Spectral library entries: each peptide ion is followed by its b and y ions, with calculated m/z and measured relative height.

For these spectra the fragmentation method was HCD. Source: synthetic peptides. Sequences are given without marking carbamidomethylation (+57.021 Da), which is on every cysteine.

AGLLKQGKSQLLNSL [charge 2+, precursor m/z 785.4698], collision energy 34
129.066 4 <b(2)>
132.102 4 <y(1)>
219.134 18 <y(2)>
242.150 100 <b(3)>
333.177 9 <y(3)>
355.234 21 <b(4)>
442.272 14 <b(9)++>
446.261 2 <y(4)>
483.329 5 <b(5)>
506.301 6 <b(10)++>
559.345 1 <y(5)>
562.843 10 <b(11)++>
608.356 2 <y(11)++>
611.388 23 <b(6)>
619.385 7 <b(12)++>
664.898 1 <y(12)++>
668.409 9 <b(7)>
676.406 6 <b(13)++>
719.922 3 <b(14)++>
796.504 7 <b(8)>
883.536 19 <b(9)>
902.531 3 <y(8)>
959.552 9 <y(9)>
1011.595 8 <b(10)>
1087.611 7 <y(10)>
1124.679 11 <b(11)>
1215.706 12 <y(11)>
1237.763 8 <b(12)>
1328.790 2 <y(12)>
1351.806 1 <b(13)>

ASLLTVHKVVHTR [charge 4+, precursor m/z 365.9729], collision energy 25
159.076 13 <b(2)>
175.119 3 <y(1)>
207.116 4 <y(3)++>
276.167 3 <y(2)>
292.844 4 <y(7)+++>
325.866 4 <y(8)+++>
359.549 13 <y(9)+++>
361.713 2 <b(7)++>
370.232 7 <y(6)++>
397.244 35 <y(10)+++>
413.226 14 <y(3)>
434.938 17 <y(11)+++>
438.762 58 <y(7)++>
463.949 11 <y(12)+++>
488.296 23 <y(8)++>
512.294 15 <y(4)>
538.820 86 <y(9)++>
595.362 100 <y(10)++>
611.362 19 <y(5)>
651.904 3 <y(11)++>
739.457 17 <y(6)>
876.516 6 <y(7)>

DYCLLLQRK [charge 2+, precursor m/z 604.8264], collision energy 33
147.113 21 <y(1)>
279.098 29 <b(2)>
303.214 18 <y(2)>
329.224 2 <y(5)++>
385.766 4 <y(6)++>
431.272 41 <y(3)>
439.128 79 <b(3)>
465.781 69 <y(7)++>
544.357 87 <y(4)>
547.313 33 <y(8)++>
552.212 19 <b(4)>
657.441 100 <y(5)>
665.296 7 <b(5)>
770.525 67 <y(6)>
778.380 2 <b(6)>
930.555 49 <y(7)>
1062.540 2 <b(8)>

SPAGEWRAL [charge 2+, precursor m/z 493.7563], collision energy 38
132.102 2 <y(1)>
185.092 33 <b(2)>
256.129 7 <b(3)>
313.151 2 <b(4)>
359.240 5 <y(3)>
450.240 9 <y(8)++>
545.319 44 <y(4)>
674.362 9 <y(5)>
731.383 74 <y(6)>
802.421 100 <y(7)>
899.473 4 <y(8)>

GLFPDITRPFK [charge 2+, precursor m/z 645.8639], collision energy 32
147.113 3 <y(1)>
171.113 10 <b(2)>
318.181 6 <b(3)>
381.237 2 <y(6)++>
391.234 4 <y(3)>
438.751 2 <y(7)++>
487.277 100 <y(8)++>
547.335 3 <y(4)>
560.811 27 <y(9)++>
648.383 11 <y(5)>
761.467 12 <y(6)>
876.494 14 <y(7)>
900.494 2 <b(8)>
973.547 57 <y(8)>
1120.615 3 <y(9)>

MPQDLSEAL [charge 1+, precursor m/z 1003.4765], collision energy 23
229.101 2 <b(2)>
357.159 9 <b(3)>
419.214 1 <y(4)>
472.186 23 <b(4)>
532.298 1 <y(5)>
585.270 62 <b(5)>
672.302 31 <b(6)>
775.383 10 <y(7)>
801.345 66 <b(7)>
872.382 100 <b(8)>

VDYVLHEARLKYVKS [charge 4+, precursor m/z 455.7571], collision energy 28
106.050 5 <y(1)>
215.103 14 <b(2)>
234.145 9 <y(2)>
333.213 2 <y(3)>
378.166 14 <b(3)>
410.903 5 <y(10)+++>
442.251 2 <b(11)+++>
448.598 10 <y(11)+++>
481.621 15 <y(12)+++>
482.801 7 <y(8)++>
496.277 2 <y(4)>
535.975 50 <y(13)+++>
547.322 9 <y(9)++>
572.326 2 <b(14)+++>
574.318 100 <y(14)+++>
615.851 30 <y(10)++>
672.393 44 <y(11)++>
721.928 21 <y(12)++>
744.404 6 <b(12)++>